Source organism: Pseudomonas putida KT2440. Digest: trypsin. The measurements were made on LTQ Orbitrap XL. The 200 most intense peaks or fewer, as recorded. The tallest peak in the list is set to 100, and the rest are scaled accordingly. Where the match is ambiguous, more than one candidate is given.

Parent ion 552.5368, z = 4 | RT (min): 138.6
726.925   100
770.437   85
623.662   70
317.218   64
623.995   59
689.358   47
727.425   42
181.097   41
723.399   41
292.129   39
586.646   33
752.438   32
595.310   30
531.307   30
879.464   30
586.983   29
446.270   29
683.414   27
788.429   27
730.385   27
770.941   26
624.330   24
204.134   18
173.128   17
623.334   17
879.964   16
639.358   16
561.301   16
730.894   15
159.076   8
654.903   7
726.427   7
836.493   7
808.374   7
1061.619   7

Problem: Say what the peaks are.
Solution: b2 (159.076), y2 (204.134), y3 (317.218), y9++ (531.307), y15+++ (586.646), y15+++ isotope (586.983), y5 (595.310), y6 (723.399), y12++ (730.385), y7 (836.493), y15++ (879.464), y15++ isotope (879.964), y9 (1061.619)

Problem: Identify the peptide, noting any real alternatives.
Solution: {"GTYQANLHFNPQIKYDLGK": 0.99}
Probable co-eluting peptide: GRGPVATILVQDGTLR (3+), giving y4 (446.270), y5 (561.301), b7 (639.358), y6 (689.358), b8 (752.438), y7 (788.429)